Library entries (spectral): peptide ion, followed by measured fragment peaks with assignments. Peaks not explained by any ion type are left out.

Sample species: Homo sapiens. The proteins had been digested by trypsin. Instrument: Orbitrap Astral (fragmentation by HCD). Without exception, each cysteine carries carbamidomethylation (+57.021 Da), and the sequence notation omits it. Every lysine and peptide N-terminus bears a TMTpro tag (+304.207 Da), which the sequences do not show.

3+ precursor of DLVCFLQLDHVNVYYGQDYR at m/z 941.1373
110.071	100	H immonium
120.080	78	F immonium
136.076	22	Y immonium
175.119	37	y1
305.215	15	tag ion
338.183	95	y2
420.239	31	b1
470.264	21	internal LQLD
533.325	37	b2
632.396	55	b3
773.403	28	b10++
792.426	19	b4
822.938	31	b11++
879.955	17	b12++
911.502	34	a5
929.497	16	b13++
929.992	22	b13++ iso1
939.496	36	b5
1052.578	19	b6
1063.483	27	y8
1160.501	21	y9-NH3
1177.522	43	y9
1276.588	25	y10
1408.767	15	b9
1409.764	19	b9 iso1
1528.692	18	y12
1758.886	13	b12
1769.839	16	y14
How sure: confident, 99%

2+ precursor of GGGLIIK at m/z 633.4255
305.215	16	tag ion
362.232	6	b1
451.320	72	y1
476.277	9	b3
561.365	21	a4
564.404	39	y2
589.365	49	b4
624.414	7	precursor-H2O++
677.494	20	y3
702.446	100	b5
790.568	6	y4
815.533	14	b6
847.601	11	y5
How sure: confident, 99%

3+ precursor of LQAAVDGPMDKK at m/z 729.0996
215.104	6	internal VD
271.139	14	internal QAA
305.215	53	tag ion
370.205	8	internal QAAV
390.302	42	a1
418.297	70	b1
442.315	11	y2++
451.320	37	y1
518.364	18	a2
546.356	54	b2
613.874	16	y5++
617.395	45	b3
642.384	100	y6++
660.435	8	a4
688.430	60	b4
699.895	8	y7++
723.097	8	precursor-H2O+++
723.421	11	precursor-NH3+++
787.500	29	b5
875.986	10	y11-NH3++
883.622	31	y2
884.501	13	y11++
902.524	88	b6
959.548	14	b7
998.648	13	y3
1226.742	8	y5
1283.760	32	y6
1302.668	17	b10
How sure: confident, 99%